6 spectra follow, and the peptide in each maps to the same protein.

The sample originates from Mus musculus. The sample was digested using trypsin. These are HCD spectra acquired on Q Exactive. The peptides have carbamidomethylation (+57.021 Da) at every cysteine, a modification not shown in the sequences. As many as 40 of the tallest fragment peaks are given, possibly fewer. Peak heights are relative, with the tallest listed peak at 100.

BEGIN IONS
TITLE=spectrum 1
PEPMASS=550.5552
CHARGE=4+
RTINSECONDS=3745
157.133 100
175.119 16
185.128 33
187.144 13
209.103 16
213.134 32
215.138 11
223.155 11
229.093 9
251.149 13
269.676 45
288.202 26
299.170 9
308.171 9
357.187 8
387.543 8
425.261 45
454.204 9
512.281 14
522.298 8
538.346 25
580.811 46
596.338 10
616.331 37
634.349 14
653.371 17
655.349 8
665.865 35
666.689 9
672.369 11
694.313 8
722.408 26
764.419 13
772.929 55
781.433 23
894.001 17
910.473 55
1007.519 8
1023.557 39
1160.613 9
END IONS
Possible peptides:
1. ALNNK[+114.0429]TLVAHIEQDIHLR (confidence 99%)
Marked peaks: [(175.12, "y1"), (288.20, "y2"), (425.26, "y3"), (213.13, "y3(2+)"), (538.35, "y4"), (269.68, "y4(2+)"), (653.37, "y5"), (781.43, "y6"), (910.47, "y7"), (1023.56, "y8"), (512.28, "y8(2+)"), (1160.61, "y9"), (580.81, "y9(2+)"), (387.54, "y9(3+)"), (616.33, "y10(2+)"), (665.87, "y11(2+)"), (722.41, "y12(2+)"), (772.93, "y13(2+)"), (894.00, "y14(2+)"), (596.34, "y14(3+)"), (634.35, "y15(3+)"), (672.37, "y16(3+)"), (185.13, "b2"), (299.17, "b3"), (655.35, "b5"), (157.13, "a2"), (187.14, "TL-CO internal"), (209.10, "AH internal"), (215.14, "TL internal"), (223.16, "HI-CO internal"), (229.09, "NN internal"), (251.15, "HI internal"), (308.17, "VAH internal"), (357.19, "NK[+114.0429] internal")]

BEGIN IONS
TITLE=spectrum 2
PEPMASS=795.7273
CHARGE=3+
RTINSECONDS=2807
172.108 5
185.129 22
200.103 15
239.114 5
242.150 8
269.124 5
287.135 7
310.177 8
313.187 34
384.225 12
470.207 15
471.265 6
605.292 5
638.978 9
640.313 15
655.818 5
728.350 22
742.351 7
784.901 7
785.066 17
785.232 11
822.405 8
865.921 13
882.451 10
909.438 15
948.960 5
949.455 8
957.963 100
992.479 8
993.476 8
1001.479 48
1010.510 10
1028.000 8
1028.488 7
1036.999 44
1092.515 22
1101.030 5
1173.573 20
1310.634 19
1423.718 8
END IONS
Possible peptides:
1. ALQASPSSGYLHYQK[+114.0429]GLCYK (confidence 99%)
Marked peaks: [(310.18, "y2"), (470.21, "y3"), (640.31, "y5"), (882.45, "y6"), (1010.51, "y7"), (1173.57, "y8"), (1310.63, "y9"), (655.82, "y9(2+)"), (1423.72, "y10"), (822.41, "y12(2+)"), (865.92, "y13(2+)"), (909.44, "y14(2+)"), (957.96, "y15(2+)"), (1001.48, "y16(2+)"), (1037.00, "y17(2+)"), (1101.03, "y18(2+)"), (185.13, "b2"), (313.19, "b3"), (384.23, "b4"), (993.48, "y7-NH3"), (948.96, "y15-H2O(2+)"), (949.46, "y15-NH3(2+)"), (992.48, "y16-H2O(2+)"), (1028.00, "y17-H2O(2+)"), (1028.49, "y17-NH3(2+)"), (1092.52, "y18-NH3(2+)"), (172.11, "QA-CO internal"), (200.10, "QA internal"), (242.15, "LQ internal"), (269.12, "QAS-H2O internal"), (287.14, "QAS internal"), (605.29, "PSSGYL internal")]

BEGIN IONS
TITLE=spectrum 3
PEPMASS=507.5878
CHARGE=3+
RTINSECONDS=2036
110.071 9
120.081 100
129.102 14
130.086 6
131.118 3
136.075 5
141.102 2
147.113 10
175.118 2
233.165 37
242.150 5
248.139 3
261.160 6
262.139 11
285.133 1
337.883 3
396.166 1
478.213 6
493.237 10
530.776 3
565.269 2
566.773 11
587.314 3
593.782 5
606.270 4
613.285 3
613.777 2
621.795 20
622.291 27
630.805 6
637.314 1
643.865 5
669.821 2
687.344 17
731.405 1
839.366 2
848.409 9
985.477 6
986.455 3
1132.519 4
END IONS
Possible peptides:
1. FLQFHK[+114.0429]QSEDK (confidence 99%)
Marked peaks: [(147.11, "y1"), (262.14, "y2"), (478.21, "y4"), (606.27, "y5"), (848.41, "y6"), (985.48, "y7"), (493.24, "y7(2+)"), (566.77, "y8(2+)"), (630.81, "y9(2+)"), (687.34, "y10(2+)"), (261.16, "b2"), (129.10, "y1-H2O"), (130.09, "y1-NH3"), (622.29, "y9-NH3(2+)"), (621.80, "b9-NH3(2+)"), (233.17, "a2"), (242.15, "LQ internal"), (285.13, "FH internal"), (110.07, "H immonium"), (120.08, "F immonium")]

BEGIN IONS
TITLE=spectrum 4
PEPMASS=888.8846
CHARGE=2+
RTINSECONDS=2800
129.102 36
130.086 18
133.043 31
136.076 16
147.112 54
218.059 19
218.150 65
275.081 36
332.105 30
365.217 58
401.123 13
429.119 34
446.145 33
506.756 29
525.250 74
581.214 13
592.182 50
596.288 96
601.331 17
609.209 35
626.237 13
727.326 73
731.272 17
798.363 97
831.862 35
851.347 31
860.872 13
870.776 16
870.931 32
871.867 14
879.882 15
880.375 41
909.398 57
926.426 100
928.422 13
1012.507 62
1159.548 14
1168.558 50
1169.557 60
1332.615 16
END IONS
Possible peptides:
1. CGGGNYK[+114.0429]QAMACFAK (confidence 99%)
Marked peaks: [(147.11, "y1"), (218.15, "y2"), (365.22, "y3"), (525.25, "y4"), (596.29, "y5"), (727.33, "y6"), (798.36, "y7"), (926.43, "y8"), (1168.56, "y9"), (218.06, "b2"), (275.08, "b3"), (332.11, "b4"), (446.15, "b5"), (609.21, "b6"), (851.35, "b7"), (129.10, "y1-H2O"), (130.09, "y1-NH3"), (909.40, "y8-NH3"), (429.12, "b5-NH3"), (592.18, "b6-NH3"), (133.04, "a1"), (581.21, "a6"), (879.88, "precursor-H2O(2+)"), (880.38, "precursor-NH3(2+)"), (136.08, "Y immonium"), (1169.56, "y9 13C")]

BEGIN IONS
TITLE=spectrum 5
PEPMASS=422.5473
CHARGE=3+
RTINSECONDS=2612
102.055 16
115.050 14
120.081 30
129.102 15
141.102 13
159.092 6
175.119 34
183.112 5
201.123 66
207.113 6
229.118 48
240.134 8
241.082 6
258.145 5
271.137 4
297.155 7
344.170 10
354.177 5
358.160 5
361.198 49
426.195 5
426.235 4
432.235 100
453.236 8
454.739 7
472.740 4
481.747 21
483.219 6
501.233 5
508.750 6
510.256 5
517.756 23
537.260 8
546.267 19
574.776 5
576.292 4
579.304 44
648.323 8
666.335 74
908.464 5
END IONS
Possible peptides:
1. VEEK[+114.0429]SFAWR (confidence 99%)
Marked peaks: [(175.12, "y1"), (361.20, "y2"), (432.24, "y3"), (579.30, "y4"), (666.34, "y5"), (908.46, "y6"), (454.74, "y6(2+)"), (229.12, "b2"), (358.16, "b3"), (344.17, "b5(2+)"), (546.27, "b8(2+)"), (648.32, "y5-H2O"), (510.26, "y7-H2O(2+)"), (574.78, "y8-H2O(2+)"), (537.26, "b8-H2O(2+)"), (201.12, "a2"), (483.22, "EEK[+114.0429]-H2O internal"), (501.23, "EEK[+114.0429] internal"), (102.06, "E immonium"), (120.08, "F immonium"), (159.09, "W immonium")]

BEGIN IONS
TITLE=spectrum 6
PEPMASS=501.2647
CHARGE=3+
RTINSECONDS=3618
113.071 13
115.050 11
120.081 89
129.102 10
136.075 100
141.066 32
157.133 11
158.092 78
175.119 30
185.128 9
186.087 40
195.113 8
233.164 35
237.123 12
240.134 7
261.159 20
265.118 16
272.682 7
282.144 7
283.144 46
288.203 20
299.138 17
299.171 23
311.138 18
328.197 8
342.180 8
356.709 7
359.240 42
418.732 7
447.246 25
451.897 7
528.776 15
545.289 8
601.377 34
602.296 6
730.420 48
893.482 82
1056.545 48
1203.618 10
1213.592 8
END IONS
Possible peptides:
1. NALFYYEK[+114.0429]ALR (confidence 99%)
Marked peaks: [(175.12, "y1"), (288.20, "y2"), (359.24, "y3"), (601.38, "y4"), (730.42, "y5"), (893.48, "y6"), (447.25, "y6(2+)"), (1056.55, "y7"), (528.78, "y7(2+)"), (1203.62, "y8"), (186.09, "b2"), (299.17, "b3"), (356.71, "y5-H2O(2+)"), (282.14, "b3-NH3"), (158.09, "a2"), (157.13, "AL-CO internal"), (185.13, "AL internal"), (233.16, "LF-CO internal"), (261.16, "LF internal"), (283.14, "FY-CO internal"), (311.14, "FY internal"), (120.08, "F immonium"), (136.08, "Y immonium")]

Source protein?
Antiviral innate immune response effector IFIT1 (Ifit1, Q64282).

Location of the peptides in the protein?
CGGGNYKQAMACFAK (149-163), ALQASPSSGYLHYQKGLCYK (268-287), ALNNKTLVAHIEQDIHLR (355-372), FLQFHKQSEDK (376-386), VEEKSFAWR (397-405), NALFYYEKALR (444-454).

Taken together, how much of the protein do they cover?
Covered residues: 84/463 (18%).